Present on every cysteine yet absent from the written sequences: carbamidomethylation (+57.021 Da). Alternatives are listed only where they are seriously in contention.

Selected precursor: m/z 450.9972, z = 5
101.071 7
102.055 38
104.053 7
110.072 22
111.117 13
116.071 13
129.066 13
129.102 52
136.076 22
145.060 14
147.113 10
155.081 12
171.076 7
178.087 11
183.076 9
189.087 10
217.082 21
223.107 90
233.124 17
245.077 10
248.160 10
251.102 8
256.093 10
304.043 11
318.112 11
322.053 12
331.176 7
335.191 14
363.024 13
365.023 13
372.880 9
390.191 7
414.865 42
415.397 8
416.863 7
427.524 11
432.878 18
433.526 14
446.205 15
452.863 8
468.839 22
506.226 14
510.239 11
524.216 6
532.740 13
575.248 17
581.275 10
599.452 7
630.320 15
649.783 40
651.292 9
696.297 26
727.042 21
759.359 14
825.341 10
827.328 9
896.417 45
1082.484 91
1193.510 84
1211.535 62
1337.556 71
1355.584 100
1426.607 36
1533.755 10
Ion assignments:
101.07 → internal AG-CO
102.06 → E immonium
104.05 → M immonium
110.07 → H immonium
116.07 → y2-NH3(2+)
129.07 → internal AG
129.10 → y1-H2O
136.08 → Y immonium
145.06 → internal GS
147.11 → y1
171.08 → internal ST-H2O
189.09 → internal ST
217.08 → internal SE
223.11 → a2
245.08 → internal DE
248.16 → y2
251.10 → b2
318.11 → internal MAD
335.19 → y3
433.53 → y12(3+)
446.21 → internal KMAD
506.23 → y9(2+)
510.24 → b4
532.74 → y10-H2O(2+)
581.28 → b5
630.32 → y6
649.78 → y12(2+)
696.30 → b6
759.36 → y7
825.34 → b7
827.33 → y16-NH3(2+)
896.42 → y8
1082.48 → y10
1193.51 → y11-H2O
1211.54 → y11
1355.58 → y13
1426.61 → y14
Suggested sequence: SYKMADEAGSEADHEGTHSTK
P(correct): 99%
Mods: none; Precursor error: +0.1 ppm; Share of listed intensity explained: 71%; Protein's organism: Homo sapiens; Precursor neutral mass: 2249.950 Da

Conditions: Species sampled: Homo sapiens. Experimental condition: material: serum. The experiment did not involve protease digestion of the sample. Source instrument: Q Exactive.